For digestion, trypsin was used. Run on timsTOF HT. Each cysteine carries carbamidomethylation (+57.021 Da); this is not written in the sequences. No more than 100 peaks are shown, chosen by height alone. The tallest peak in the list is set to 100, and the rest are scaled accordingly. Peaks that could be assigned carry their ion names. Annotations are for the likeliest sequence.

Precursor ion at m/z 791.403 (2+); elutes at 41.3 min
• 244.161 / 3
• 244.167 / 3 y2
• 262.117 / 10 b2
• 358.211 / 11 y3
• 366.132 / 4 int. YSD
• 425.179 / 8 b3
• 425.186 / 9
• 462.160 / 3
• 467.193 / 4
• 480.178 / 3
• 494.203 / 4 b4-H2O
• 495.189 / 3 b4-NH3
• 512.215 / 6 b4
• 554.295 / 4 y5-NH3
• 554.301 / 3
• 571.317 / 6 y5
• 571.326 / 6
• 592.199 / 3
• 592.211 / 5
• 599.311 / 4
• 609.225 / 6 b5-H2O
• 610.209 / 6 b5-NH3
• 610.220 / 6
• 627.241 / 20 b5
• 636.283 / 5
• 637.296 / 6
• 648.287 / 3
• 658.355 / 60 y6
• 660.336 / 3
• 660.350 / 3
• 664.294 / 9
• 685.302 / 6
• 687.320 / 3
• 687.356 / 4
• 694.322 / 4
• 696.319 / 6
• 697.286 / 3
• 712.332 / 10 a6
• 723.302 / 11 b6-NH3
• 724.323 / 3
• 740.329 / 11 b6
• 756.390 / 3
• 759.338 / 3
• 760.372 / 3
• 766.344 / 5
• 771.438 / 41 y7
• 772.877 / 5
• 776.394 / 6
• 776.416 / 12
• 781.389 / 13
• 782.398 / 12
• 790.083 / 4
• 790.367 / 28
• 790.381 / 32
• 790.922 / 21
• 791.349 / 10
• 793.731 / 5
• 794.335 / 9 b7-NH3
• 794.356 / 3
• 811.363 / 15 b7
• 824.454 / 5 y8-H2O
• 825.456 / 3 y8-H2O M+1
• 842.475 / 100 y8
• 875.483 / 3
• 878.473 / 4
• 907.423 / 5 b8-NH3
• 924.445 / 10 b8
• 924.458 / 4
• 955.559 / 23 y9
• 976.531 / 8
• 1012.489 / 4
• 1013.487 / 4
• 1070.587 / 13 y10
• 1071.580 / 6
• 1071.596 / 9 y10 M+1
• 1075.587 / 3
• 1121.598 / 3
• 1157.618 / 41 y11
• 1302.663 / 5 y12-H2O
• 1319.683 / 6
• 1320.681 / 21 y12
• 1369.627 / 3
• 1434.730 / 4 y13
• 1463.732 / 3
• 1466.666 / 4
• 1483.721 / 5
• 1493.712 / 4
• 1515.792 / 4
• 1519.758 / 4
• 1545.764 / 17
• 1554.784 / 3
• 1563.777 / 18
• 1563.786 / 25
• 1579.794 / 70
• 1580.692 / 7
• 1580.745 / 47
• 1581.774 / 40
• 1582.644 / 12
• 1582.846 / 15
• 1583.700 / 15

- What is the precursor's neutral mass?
  In daltons, 1580.791, from (m/z − 1.00728) × 2.

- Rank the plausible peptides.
  #1 FNYSDIAISNVNPK: 0.99

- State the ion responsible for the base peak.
  At m/z 842.475 the ion is y8, which denotes the last 8 residues (AISNVNPK), charge 1+.

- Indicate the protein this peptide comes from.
  Periplasmic beta-glucosidase (bglX, A0A3M7L6Z4), residues 660 to 673.